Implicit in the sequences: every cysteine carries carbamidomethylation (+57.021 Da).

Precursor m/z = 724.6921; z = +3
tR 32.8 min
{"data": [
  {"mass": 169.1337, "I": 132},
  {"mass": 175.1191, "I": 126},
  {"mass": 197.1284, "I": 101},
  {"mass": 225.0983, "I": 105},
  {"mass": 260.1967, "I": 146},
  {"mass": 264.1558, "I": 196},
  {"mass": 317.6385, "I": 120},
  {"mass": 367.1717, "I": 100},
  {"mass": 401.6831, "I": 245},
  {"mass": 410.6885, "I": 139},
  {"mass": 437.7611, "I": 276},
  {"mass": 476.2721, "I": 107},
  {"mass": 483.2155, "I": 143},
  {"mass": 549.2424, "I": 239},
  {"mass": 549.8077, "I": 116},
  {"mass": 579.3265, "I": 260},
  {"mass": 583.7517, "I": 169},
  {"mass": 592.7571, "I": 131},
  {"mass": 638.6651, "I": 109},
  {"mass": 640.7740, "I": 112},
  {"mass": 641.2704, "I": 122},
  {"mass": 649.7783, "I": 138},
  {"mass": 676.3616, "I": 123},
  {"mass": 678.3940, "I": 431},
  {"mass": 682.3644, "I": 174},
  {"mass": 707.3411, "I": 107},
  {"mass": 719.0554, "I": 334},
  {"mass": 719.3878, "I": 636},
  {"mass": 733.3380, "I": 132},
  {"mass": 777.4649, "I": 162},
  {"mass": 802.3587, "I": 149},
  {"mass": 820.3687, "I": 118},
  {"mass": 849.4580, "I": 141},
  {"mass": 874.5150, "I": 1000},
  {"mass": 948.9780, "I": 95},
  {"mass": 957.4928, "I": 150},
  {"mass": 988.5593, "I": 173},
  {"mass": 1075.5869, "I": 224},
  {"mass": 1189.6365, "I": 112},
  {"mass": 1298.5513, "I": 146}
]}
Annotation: {"175.1191": "y1 +R", "579.3265": "y4 +FKE", "678.3940": "y5 +V", "777.4649": "y6 +V", "874.5150": "y7 +P", "437.7611": "y7++", "988.5593": "y8 +N", "1075.5869": "y9 +S", "1189.6365": "y10 +N", "225.0983": "b2 +HS", "317.6385": "b6++", "733.3380": "b7 +V", "367.1717": "b7++", "820.3687": "b8 +S", "410.6885": "b8++", "549.2424": "b10++ +YN", "592.7571": "b11++ +S", "1298.5513": "b12 +N", "649.7783": "b12++", "802.3587": "b8-H2O", "401.6831": "b8-H2O++", "483.2155": "b9-H2O++", "583.7517": "b11-H2O++", "640.7740": "b12-H2O++", "641.2704": "b12-NH3++", "169.1337": "internal PV-CO", "197.1284": "internal PV"}
Ranked matches:
1) HSQHGSVSYNSNPVVFKER - 99%
Monoisotopic mass: 2171.0508 Da | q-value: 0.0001 | Taxon: Homo sapiens | Measured neutral mass: 2171.054 Da

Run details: The sample comes from Homo sapiens. The sample: material: healthy skin; clinical group: healthy volunteer. Protease: trypsin. Spectra were recorded on Q Exactive using HCD fragmentation.